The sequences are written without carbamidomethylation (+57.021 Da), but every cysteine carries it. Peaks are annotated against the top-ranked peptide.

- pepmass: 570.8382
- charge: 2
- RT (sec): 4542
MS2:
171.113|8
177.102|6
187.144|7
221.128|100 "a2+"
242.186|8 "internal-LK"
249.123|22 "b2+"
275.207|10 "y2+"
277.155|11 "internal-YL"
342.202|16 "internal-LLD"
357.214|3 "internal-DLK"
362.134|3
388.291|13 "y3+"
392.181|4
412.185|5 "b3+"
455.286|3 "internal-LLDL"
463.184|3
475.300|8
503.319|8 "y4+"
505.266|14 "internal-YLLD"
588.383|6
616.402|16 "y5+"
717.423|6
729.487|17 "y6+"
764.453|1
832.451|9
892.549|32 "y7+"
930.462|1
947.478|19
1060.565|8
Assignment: TFYLLDLKK
Reliability: 99%
Modified residues: none
Formula: C56H89N11O14
Backbone bonds with an ion: 6 of 8
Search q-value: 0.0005
Protein: Complement factor H-like (LOC106598656, A0ABM3EHC4)
Position in protein: 1288-1296
Precursor neutral mass: 1139.662 Da

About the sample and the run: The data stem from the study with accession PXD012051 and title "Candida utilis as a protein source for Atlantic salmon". Species sampled: Salmo salar. The sample: material: blood plasma. Proteins were proteolysed with trypsin. Tandem mass spectra were obtained on Q Exactive.